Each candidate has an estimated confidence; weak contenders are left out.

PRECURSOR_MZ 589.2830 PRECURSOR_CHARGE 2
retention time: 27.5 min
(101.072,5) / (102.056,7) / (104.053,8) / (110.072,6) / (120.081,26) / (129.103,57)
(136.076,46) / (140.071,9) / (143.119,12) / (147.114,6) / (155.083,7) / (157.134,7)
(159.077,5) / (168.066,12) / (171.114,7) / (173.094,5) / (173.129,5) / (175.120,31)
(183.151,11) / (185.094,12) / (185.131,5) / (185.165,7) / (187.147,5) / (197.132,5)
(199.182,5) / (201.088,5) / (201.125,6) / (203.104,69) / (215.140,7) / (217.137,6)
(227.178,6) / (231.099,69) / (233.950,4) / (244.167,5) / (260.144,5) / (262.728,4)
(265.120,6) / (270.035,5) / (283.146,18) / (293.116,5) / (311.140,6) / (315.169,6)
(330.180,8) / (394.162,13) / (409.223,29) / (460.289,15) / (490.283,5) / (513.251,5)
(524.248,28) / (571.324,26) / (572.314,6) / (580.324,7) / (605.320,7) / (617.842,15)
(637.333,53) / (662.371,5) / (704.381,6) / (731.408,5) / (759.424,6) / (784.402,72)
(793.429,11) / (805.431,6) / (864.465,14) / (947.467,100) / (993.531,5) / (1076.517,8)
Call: TEYFLDYAR [firm]
Mods: none
Formula: C55H76N12O17
Mass error: +5.4 ppm
Share of listed intensity explained: 59%
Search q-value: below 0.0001
Measured neutral mass: 1176.551 Da
Order taken from the database: Y7-A8
Assignments:
y7	947.47
y6	784.40
a2	203.10
b2	231.10
y5	637.33
immonium Y	136.08
y1	175.12
y3	409.22
y4	524.25
immonium F	120.08
YF-CO internal	283.15
b3	394.16
y8	1076.52
immonium E	102.06
EY-CO internal	265.12
YF internal	311.14
EY internal	293.12

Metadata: This one is from Acididesulfobacillus acetoxydans. Digestion protease: trypsin. Mass spectrometer Orbitrap Exploris 480, fragmentation HCD.